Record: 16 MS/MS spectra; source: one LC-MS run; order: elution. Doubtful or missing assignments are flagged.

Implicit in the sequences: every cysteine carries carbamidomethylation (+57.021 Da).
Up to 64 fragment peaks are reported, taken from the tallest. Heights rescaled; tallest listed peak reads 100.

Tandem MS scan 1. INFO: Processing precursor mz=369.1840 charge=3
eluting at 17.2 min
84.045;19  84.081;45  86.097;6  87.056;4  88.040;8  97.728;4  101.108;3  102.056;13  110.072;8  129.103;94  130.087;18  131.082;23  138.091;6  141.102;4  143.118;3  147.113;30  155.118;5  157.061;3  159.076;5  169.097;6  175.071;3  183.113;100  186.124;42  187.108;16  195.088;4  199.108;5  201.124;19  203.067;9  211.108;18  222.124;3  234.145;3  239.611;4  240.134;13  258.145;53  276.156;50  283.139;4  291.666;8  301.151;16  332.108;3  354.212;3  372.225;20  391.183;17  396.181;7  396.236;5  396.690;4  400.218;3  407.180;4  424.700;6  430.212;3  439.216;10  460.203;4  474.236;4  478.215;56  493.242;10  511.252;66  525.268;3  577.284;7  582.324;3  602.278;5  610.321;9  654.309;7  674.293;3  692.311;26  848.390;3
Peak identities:
84.045 → imm(E-H2O)
84.081 → imm(K-NH3)
88.040 → imm(D)
101.108 → imm(K)
102.056 → a1
129.103 → y1-H2O
130.087 → y1-NH3
147.113 → y1
169.097 → VS-H2O internal
175.071 → SD-CO internal
186.124 → GK internal
187.108 → VS internal
199.108 → b4-NH3²⁺
201.124 → a2
203.067 → SD internal
211.108 → b2-H2O
239.611 → y4²⁺
258.145 → a3
276.156 → y2
301.151 → GKD internal
332.108 → SDE internal
391.183 → y3
400.218 → VGKD internal
430.212 → y8-H2O²⁺
439.216 → y8²⁺
460.203 → y4-H2O
478.215 → y4
511.252 → b5-H2O
577.284 → y5
610.321 → b6-H2O
692.311 → y6
Sequences that fit:
1. EVGKDVSDEK, probability 99%
Share of listed intensity explained: 70% | Order not fixed by the main ion series: E1-V2, G3-K4

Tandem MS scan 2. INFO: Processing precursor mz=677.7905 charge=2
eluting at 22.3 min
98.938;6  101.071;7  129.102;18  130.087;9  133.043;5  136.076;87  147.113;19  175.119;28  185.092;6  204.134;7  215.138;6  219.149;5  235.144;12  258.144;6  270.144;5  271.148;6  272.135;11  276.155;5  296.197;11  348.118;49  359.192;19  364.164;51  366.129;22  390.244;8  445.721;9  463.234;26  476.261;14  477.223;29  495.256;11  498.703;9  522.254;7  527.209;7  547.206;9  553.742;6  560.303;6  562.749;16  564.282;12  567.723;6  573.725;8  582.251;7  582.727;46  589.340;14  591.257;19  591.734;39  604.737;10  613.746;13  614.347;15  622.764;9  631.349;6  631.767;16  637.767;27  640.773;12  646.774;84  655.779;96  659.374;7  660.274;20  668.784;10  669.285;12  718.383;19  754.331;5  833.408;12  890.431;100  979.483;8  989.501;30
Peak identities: nothing assigned
Sequences that fit: unassigned

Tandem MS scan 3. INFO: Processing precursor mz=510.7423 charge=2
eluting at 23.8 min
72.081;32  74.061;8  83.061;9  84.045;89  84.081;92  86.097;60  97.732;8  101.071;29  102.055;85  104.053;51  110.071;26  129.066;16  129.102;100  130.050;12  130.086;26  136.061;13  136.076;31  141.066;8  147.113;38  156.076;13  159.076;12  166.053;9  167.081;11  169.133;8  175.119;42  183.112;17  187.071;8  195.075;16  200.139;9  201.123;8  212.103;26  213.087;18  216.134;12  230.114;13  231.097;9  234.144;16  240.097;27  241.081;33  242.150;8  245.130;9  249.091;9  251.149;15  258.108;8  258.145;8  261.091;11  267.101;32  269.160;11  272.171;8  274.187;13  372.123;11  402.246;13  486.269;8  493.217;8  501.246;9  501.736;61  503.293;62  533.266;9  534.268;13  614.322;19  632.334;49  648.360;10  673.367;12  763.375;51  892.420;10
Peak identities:
72.081 → imm(V)
74.061 → imm(T)
84.045 → imm(E-H2O)
101.071 → a1
102.055 → imm(E)
104.053 → imm(M)
175.119 → y1
230.114 → a2
240.097 → b2-H2O
241.081 → b2-NH3
258.108 → b2
274.187 → y2
372.123 → b3-NH3
402.246 → y3
486.269 → y4-NH3
501.736 → precursor-H2O²⁺
503.293 → y4
614.322 → y5-H2O
632.334 → y5
763.375 → y6
892.420 → y7
Sequences that fit:
1. QEMETQVR, probability 99%
Share of listed intensity explained: 47% | Order not fixed by the main ion series: none

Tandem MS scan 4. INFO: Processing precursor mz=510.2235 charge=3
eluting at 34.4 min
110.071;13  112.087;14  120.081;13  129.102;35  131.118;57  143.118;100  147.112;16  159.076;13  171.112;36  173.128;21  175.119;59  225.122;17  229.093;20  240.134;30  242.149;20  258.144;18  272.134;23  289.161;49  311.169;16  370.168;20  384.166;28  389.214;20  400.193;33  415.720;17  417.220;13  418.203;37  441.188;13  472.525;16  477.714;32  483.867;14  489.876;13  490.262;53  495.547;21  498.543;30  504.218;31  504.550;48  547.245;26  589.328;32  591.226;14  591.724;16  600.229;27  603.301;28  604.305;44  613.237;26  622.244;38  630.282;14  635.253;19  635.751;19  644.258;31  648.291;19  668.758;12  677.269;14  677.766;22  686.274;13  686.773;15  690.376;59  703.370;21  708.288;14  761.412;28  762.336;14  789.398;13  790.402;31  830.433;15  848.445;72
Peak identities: nothing assigned
Sequences that fit: unidentified
A peptide near this m/z would explain some peaks: GLSATVTGGQK/2 at m/z 509.78, with y1 147.112, b2 171.112, b3 258.144, y4 389.214, y5 490.262, y6 589.328, y7 690.376, y8 761.412, y9 848.445

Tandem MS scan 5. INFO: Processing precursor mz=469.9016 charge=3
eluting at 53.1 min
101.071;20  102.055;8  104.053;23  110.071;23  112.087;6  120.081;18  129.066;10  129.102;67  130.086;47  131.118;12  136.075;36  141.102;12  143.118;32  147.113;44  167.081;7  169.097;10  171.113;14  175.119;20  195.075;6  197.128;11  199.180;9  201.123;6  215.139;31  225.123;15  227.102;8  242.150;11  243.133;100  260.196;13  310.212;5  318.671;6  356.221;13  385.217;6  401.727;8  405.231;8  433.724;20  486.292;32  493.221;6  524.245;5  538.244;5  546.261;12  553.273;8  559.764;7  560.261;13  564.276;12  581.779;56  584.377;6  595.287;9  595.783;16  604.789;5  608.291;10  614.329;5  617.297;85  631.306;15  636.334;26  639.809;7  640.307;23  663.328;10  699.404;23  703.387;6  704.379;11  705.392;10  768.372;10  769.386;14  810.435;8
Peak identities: nothing assigned
Sequences that fit: none found

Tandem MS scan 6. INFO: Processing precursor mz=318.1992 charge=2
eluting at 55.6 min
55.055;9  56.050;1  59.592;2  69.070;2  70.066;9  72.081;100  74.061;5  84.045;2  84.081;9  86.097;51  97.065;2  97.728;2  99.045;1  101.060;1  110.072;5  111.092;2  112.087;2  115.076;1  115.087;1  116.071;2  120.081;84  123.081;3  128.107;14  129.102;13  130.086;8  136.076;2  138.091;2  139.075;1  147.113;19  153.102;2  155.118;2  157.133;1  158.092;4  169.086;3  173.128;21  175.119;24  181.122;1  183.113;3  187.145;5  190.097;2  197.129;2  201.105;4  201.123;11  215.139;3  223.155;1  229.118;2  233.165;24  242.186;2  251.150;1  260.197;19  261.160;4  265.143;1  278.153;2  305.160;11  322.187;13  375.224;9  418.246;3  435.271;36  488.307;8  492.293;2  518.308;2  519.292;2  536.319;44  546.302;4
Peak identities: nothing assigned
Sequences that fit: no confident match

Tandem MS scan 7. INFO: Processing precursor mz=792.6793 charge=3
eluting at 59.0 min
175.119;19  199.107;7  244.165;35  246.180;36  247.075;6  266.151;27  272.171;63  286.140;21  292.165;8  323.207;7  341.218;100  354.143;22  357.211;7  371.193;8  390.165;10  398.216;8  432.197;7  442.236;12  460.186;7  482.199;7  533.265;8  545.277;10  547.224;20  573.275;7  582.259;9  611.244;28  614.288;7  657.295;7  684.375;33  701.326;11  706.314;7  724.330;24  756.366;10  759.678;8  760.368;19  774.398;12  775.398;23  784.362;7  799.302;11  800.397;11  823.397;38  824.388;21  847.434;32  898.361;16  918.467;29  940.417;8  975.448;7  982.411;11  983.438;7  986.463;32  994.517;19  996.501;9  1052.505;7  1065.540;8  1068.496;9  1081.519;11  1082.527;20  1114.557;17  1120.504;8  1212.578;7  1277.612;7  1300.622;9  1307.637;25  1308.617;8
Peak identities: nothing assigned
Sequences that fit: unidentified

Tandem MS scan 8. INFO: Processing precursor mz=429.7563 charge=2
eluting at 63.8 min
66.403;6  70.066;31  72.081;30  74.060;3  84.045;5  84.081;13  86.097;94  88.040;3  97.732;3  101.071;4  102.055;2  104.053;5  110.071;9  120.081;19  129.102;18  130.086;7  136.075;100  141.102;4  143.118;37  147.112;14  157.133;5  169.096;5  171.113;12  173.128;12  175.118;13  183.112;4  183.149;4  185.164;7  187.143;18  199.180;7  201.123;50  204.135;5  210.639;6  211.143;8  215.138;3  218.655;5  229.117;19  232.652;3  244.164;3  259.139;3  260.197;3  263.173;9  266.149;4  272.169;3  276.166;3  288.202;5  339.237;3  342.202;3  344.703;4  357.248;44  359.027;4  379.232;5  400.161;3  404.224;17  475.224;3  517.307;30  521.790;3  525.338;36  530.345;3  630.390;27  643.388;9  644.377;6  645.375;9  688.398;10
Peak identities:
74.060 → imm(T)
84.045 → imm(Q-NH3)
86.097 → imm(L/I)
88.040 → a1
101.071 → imm(Q)
175.118 → y1
201.123 → a2
229.117 → b2
259.139 → y2-NH3
276.166 → y2
342.202 → b3
404.224 → y3
517.307 → y4
630.390 → y5
Sequences that fit:
1. DLLLQTR, probability 70%
2. GLYPAPLK, probability 10%
3. anything else, probability 20%
Another sequence also explains some of the peaks.

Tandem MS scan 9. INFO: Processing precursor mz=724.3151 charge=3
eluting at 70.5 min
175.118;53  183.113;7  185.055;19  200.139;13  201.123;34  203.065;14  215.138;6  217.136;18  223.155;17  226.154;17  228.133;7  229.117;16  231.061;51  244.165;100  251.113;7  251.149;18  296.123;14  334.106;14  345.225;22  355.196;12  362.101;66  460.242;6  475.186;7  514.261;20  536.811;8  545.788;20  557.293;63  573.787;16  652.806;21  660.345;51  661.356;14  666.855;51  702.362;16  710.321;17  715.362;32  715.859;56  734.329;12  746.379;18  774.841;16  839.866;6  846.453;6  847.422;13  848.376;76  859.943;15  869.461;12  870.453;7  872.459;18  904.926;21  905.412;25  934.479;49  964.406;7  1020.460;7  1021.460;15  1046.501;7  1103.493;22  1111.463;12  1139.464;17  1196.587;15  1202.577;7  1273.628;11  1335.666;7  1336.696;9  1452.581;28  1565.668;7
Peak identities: nothing assigned
Sequences that fit: unidentified

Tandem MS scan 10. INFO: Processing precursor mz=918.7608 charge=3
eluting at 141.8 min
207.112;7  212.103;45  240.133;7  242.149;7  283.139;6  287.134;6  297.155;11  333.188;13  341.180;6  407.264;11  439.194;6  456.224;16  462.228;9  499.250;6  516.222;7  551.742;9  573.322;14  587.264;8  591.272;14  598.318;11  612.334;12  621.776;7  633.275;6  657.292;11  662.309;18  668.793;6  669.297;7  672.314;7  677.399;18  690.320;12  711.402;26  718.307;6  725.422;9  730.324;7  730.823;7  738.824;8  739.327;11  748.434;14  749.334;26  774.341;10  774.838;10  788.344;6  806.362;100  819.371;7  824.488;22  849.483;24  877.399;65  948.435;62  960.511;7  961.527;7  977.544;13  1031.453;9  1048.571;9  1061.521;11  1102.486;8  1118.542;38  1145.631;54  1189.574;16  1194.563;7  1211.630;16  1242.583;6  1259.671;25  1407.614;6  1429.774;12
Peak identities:
207.112 → a2
212.103 → PN internal
242.149 → AGL internal
287.134 → y5-H2O²⁺
333.188 → y3
456.224 → FPNP internal
462.228 → y4
591.272 → y5
662.309 → y6
672.314 → b6-H2O
690.320 → b6
749.334 → y7
788.344 → y8-H2O
806.362 → y8
877.399 → y9
948.435 → y10
1061.521 → y11
1118.542 → y12
1189.574 → y13
1407.614 → b13
Sequences that fit:
1. SFPNPFPDYEAAASAAGLAAGSAEETGR, probability 90%
Share of listed intensity explained: 49% | Order not fixed by the main ion series: S1-F6, P7-A13, S14-A15, T26-R28
Further peaks fit a co-eluting peptide: VPAATSAIITNDGIGINPAQTAGNVFLK/3 at m/z 918.50, with y3 407.264, b7 598.318, y6 677.399, b8 711.402, y7 748.434, b9 824.488, y8 849.483, y9 977.544, y10 1048.571, y11 1145.631, b13 1211.630, y12 1259.671, y14 1429.774

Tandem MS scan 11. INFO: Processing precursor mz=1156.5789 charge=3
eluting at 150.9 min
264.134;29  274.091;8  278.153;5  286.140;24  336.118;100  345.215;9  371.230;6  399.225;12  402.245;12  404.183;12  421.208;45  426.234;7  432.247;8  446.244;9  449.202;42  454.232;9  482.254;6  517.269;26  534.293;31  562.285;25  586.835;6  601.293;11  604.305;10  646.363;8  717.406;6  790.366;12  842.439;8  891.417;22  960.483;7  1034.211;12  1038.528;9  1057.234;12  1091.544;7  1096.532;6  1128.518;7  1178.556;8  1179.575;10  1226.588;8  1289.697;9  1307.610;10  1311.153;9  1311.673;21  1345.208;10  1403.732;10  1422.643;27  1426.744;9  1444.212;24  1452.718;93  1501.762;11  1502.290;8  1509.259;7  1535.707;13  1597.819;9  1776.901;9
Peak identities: nothing assigned
Sequences that fit: unknown

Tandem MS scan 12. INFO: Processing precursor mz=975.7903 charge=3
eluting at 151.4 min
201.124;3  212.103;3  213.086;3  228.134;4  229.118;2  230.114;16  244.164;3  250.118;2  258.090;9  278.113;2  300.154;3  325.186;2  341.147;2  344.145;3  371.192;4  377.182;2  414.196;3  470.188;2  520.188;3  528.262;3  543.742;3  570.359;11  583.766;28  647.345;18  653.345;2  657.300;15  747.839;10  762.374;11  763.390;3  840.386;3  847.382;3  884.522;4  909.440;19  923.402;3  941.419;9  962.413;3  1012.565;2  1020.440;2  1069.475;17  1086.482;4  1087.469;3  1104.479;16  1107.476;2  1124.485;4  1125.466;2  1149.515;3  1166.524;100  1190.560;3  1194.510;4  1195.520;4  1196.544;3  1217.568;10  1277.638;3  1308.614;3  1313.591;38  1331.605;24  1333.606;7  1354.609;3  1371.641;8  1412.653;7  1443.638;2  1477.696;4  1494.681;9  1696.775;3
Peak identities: nothing assigned
Sequences that fit: unknown

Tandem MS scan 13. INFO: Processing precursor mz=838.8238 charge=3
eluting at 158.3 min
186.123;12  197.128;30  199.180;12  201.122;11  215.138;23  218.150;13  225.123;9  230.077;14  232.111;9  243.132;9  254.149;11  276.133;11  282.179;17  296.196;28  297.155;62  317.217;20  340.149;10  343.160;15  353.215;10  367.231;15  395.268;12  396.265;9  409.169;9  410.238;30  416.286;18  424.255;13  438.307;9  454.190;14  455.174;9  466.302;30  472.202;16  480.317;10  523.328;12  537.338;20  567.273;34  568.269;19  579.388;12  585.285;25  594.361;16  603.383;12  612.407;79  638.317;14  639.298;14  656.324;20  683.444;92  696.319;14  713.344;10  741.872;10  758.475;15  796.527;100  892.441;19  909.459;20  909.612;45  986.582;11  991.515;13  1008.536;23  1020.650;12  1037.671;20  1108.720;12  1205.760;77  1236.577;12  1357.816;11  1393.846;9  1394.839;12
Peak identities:
197.128 → PV internal
201.122 → y2-NH3
215.138 → a2
218.150 → y2
225.123 → b2-H2O
230.077 → DN internal
243.132 → b2
254.149 → GPV internal
282.179 → IAP internal
296.196 → PVV internal
297.155 → PAQ internal
317.217 → y3
340.149 → b3-H2O
343.160 → IDN internal
353.215 → GPVV internal
367.231 → APVV internal
395.268 → LIAP internal
410.238 → PAQL internal
416.286 → y4
454.190 → b4-H2O
455.174 → b4-NH3
466.302 → PVVVA internal
472.202 → b4
567.273 → b5-H2O
585.285 → b5
594.361 → PAQLIA internal
603.383 → y12²⁺
612.407 → y6
638.317 → b6-H2O
639.298 → b6-NH3
656.324 → b6
683.444 → y7
696.319 → b7-NH3
713.344 → b7
796.527 → y8
892.441 → b9-NH3
909.459 → b9
909.612 → y9
991.515 → b10-NH3
1008.536 → b10
1020.650 → y10-NH3
1037.671 → y10
1205.760 → y12
1393.846 → y14
1394.839 → y14 13C
Sequences that fit:
1. EIDNLAGPVVLSTPAQLIAPVVVAK, probability 99%
Share of listed intensity explained: 83% | Order not fixed by the main ion series: E1-I2, D3-N4, P8-V9, S12-T13, P14-A15, P20-V21, A24-K25

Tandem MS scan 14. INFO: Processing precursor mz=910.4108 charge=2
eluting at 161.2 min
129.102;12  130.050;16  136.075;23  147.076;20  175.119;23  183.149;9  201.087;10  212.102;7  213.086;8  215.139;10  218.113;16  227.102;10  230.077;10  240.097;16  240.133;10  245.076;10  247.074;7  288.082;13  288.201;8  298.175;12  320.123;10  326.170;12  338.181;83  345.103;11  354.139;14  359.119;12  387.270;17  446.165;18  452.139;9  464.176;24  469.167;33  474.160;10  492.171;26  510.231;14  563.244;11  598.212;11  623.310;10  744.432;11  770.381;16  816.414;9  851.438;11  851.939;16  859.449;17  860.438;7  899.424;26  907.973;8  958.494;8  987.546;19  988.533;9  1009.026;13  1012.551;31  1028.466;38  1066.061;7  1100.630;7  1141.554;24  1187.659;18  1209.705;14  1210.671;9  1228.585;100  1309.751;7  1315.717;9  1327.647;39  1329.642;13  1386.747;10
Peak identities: nothing assigned
Sequences that fit: unassigned

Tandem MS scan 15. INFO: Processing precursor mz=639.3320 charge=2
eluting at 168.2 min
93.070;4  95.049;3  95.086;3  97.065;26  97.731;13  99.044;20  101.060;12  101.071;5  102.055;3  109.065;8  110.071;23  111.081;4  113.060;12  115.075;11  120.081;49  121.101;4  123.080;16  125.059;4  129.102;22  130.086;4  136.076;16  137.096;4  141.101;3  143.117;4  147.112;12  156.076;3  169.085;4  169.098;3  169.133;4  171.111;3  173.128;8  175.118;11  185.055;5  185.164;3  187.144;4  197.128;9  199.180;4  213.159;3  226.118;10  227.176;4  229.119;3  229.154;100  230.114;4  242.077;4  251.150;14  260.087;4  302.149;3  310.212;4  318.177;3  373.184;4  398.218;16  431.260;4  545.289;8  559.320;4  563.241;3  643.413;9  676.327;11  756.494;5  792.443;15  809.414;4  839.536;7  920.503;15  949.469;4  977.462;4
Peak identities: nothing assigned
Sequences that fit: not identified

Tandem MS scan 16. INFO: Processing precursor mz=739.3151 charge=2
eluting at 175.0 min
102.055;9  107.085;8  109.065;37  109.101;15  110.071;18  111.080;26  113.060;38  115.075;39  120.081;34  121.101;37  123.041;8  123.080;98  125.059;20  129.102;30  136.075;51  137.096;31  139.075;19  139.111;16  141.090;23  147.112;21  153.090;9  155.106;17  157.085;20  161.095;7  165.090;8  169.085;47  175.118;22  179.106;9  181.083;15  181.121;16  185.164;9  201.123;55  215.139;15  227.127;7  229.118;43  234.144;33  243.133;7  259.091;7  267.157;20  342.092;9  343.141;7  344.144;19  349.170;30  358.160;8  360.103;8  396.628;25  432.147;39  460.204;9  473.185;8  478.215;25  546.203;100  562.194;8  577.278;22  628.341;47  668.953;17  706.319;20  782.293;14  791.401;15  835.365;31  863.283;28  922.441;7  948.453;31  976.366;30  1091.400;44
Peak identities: nothing assigned
Sequences that fit: unknown

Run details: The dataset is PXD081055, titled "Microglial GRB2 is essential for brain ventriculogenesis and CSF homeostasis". Sample source (organism): Mus musculus. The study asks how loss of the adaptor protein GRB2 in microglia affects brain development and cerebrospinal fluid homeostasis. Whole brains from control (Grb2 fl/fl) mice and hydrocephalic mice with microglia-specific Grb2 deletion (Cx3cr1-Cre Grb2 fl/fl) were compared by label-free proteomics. Whole brain lysed in RIPA, reduced, alkylated, chloroform/methanol precipitated, LysC/trypsin digested, C18 desalted; nanoLC (nanoACQUITY C18, 180 min gradient) on Q Exactive Plus, data-dependent top-20 HCD, label-free quantification. Experimental condition: material: whole brain; genotype: wild type (Grb2 fl/fl control). Peptides were generated by digestion with trypsin. Peptides were fragmented with HCD and the spectra were recorded on Q Exactive Plus.